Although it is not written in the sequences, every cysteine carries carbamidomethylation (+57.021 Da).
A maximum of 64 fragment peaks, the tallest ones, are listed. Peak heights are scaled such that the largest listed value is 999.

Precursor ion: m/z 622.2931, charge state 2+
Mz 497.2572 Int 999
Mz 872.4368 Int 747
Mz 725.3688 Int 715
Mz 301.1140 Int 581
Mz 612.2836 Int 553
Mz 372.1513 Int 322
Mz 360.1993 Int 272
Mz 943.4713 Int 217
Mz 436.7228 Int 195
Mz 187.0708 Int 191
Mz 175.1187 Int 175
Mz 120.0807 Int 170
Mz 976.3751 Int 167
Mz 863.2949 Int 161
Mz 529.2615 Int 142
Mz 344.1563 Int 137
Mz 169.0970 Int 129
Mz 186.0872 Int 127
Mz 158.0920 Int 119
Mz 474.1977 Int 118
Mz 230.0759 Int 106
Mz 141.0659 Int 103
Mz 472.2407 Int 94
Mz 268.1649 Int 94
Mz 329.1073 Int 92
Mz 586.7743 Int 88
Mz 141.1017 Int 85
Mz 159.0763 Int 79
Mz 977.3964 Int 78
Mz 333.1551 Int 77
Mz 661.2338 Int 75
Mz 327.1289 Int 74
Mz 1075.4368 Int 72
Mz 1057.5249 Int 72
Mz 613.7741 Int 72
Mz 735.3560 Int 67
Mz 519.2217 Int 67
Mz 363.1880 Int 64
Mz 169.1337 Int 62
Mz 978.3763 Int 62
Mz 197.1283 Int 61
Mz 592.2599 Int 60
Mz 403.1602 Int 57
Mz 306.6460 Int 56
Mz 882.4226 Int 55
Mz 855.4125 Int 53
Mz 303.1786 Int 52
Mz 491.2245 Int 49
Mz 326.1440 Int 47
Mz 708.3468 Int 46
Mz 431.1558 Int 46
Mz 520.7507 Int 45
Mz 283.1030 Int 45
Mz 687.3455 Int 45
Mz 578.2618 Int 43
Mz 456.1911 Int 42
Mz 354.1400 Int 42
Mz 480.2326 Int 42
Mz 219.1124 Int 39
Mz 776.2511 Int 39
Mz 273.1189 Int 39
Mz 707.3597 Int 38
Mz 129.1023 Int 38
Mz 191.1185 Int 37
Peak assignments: {"immonium F": 120.0807, "y1-NH3": 158.0920, "a2": 159.0763, "y1": 175.1187, "NA internal": 186.0872, "b2": 187.0708, "AF-CO internal": 191.1185, "AF internal": 219.1124, "DN internal": 230.0759, "a3": 273.1189, "b3-H2O": 283.1030, "b3": 301.1140, "y2": 303.1786, "y5++": 306.6460, "NAF internal": 333.1551, "a4": 344.1563, "b4-H2O": 354.1400, "y3": 360.1993, "y6++": 363.1880, "b4": 372.1513, "y7++": 436.7228, "y8++": 472.2407, "y4-NH3": 480.2326, "a5": 491.2245, "y4": 497.2572, "b5": 519.2217, "y9-NH3++": 520.7507, "y9++": 529.2615, "y10-NH3++": 578.2618, "y10++": 586.7743, "y5": 612.2836, "y6-H2O": 707.3597, "y6-NH3": 708.3468, "y6": 725.3688, "y7-NH3": 855.4125, "y7": 872.4368, "y8": 943.4713, "y9": 1057.5249}
Putative IDs:
- ADNAFLDHGQR | 99%
Mods: none; Elemental formula: C52H78N18O18; Mass error: -2.0 ppm; Backbone bonds with an ion: 10 of 10; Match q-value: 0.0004; From protein: Peptidyl-prolyl cis-trans isomerase A (ppiA, P0AFL5); Termini: one end was not made by the enzyme

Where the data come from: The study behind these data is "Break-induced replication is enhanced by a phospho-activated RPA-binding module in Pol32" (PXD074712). The study's record names Escherichia coli and Saccharomyces cerevisiae. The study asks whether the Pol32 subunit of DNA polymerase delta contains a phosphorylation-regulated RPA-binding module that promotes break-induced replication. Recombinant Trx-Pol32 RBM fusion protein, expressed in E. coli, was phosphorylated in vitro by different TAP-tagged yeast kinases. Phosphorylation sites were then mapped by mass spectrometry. Sample conditions: material: recombinant Trx-Pol32 RBM (aa 248-264) fusion protein expressed in E. coli; treatment: in vitro kinase reaction with TAP-tagged Rim11. The digesting enzyme was trypsin. The instrument was Orbitrap Exploris 480, and the fragmentation method was HCD.